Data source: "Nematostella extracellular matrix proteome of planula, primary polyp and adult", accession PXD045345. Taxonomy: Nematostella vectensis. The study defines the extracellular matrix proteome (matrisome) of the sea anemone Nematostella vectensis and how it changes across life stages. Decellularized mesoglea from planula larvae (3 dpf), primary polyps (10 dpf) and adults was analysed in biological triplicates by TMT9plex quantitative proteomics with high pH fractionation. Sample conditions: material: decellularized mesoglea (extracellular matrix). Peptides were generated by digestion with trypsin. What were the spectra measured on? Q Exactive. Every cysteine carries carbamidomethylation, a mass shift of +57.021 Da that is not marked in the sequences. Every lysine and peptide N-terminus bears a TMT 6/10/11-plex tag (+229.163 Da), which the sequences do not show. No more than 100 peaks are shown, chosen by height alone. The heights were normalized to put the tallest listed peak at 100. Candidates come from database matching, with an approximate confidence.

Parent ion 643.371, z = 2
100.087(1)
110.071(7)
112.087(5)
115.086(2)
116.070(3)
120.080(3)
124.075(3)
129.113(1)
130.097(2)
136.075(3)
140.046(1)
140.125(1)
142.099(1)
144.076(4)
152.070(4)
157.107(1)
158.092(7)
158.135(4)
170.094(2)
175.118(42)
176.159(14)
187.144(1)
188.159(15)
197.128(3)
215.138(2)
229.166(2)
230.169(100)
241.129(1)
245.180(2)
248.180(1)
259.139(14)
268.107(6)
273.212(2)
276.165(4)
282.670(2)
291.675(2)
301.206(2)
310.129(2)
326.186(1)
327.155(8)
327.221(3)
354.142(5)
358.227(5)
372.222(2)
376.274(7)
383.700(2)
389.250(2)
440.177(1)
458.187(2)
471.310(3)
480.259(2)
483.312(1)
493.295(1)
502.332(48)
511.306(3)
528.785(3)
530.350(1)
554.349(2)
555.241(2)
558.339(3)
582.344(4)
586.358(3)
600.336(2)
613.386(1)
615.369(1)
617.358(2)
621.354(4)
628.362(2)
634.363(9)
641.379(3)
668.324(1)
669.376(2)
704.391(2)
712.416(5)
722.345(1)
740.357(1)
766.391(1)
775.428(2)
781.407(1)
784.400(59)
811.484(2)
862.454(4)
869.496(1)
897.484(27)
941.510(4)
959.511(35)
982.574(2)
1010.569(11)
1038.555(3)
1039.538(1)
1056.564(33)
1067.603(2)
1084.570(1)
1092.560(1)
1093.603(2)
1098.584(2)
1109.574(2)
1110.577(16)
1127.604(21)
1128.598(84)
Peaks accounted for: intact tag 230.169, b6 784.400, y4 502.332, y1 175.118, y9 959.511, b7 897.484, y2-17 259.139, b8 1010.569, precursor-18^2 634.363, y1-17 158.092, imm R-17 112.087, y8 862.454, b4 582.344, y2 276.165, y9-18 941.510, b3 511.306, a5 641.379, b1 327.221, int. IT-18 197.128, y7 775.428, y5 617.358, y3-17 372.222, a8 982.574, b5 669.376, a4 554.349, int. PSASD 458.187, int. IT 215.138, b9-18 1093.603, y3 389.250, y6 704.391, y9^2 480.259, y5-17 600.336, a3 483.312, y1-18 157.107, b6-18 766.391, int. IT-28 187.144, imm R 129.113, b3-18 493.295
Leading candidate: PPSASDLITR (very strong, 99%)
PTMs: only the fixed ones; Matched intensity: 57%; Bonds covered: 9 of 9; Protein: Uncharacterized protein (NEMVEDRAFT_v1g238064, A7RGF1); Residues: 256-265; Taxon: Nematostella vectensis; Precursor neutral mass: 1284.727 Da; Residues whose order the peaks leave open: none